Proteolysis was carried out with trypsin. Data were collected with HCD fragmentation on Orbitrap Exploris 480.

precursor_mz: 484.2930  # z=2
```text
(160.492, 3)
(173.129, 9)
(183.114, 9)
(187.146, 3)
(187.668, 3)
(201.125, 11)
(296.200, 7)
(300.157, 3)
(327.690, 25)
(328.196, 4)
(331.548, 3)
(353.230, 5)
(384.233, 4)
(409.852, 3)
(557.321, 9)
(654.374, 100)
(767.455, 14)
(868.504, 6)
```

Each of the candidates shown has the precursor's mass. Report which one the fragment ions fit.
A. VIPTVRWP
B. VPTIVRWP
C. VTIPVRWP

VTIPVRWP, listed as C.

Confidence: almost certain, 99%
Assignments:
a2 173.13
b2-H2O 183.11
b2 201.13
b3-H2O 296.20
y5++ 327.69
internal PVR 353.23
y6++ 384.23
y4 557.32
y5 654.37
y6 767.46
y7 868.50